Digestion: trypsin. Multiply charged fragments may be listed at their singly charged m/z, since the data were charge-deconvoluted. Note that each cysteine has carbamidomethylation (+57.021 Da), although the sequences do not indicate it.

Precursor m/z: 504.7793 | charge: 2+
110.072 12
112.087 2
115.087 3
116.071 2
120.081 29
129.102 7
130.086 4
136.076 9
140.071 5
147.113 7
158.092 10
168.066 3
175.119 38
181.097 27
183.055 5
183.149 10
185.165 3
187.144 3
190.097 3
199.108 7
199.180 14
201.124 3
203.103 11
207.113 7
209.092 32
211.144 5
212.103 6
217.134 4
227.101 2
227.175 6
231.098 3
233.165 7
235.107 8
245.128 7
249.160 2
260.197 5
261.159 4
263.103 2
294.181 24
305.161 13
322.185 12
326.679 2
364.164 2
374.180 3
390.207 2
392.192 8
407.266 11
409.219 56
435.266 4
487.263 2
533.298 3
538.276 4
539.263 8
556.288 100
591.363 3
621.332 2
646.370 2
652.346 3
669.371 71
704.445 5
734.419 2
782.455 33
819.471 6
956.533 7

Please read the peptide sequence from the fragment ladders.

Precursor (2+) at m/z 504.7793: neutral mass 1007.544 Da.

The y ladder begins at 19.018 (water plus a proton) and is read from the C-terminus:
y1 175.119: +156.101 = R
y2 322.185: +147.066 = F
y3 409.219: +87.034 = S
y4 556.288: +147.069 = F
y5 669.371: +113.083 = L/I
y6 782.455: +113.084 = L/I
What is left from the last y ion to MH+: 226.10 = possibly E + P

Combined: <gap 226.10>LLFSFR. These steps give only the mass of each gap. Mass does not tell L from I, so L stands for either.

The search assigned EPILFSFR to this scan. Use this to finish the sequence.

The gap of 226.10 is EP, calculated 226.095.
Its calculated mass is 1007.544 Da, and the precursor gives 1007.544.

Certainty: near certain
Assigned peaks: 556.288 (y(4)), 669.371 (y(5)), 409.219 (y(3)), 175.119 (y(1)), 782.455 (y(6)), 209.092 (b(2)-18), 120.081 (imm. F), 199.180 (int. IL-28), 305.161 (y(2)-17), 322.185 (y(2)), 183.149 (int. PI-28), 158.092 (y(1)-17), 539.263 (y(4)-17), 235.107 (int. FS), 392.192 (y(3)-17), 233.165 (int. LF-28), 207.113 (int. FS-28), 199.108 (a(2)), 227.175 (int. IL), 211.144 (int. PI), 538.276 (y(4)-18), 261.159 (int. LF), 652.346 (y(5)-17), 112.087 (imm. R-17), 227.101 (b(2)), 326.679 (y(5)-17^2+)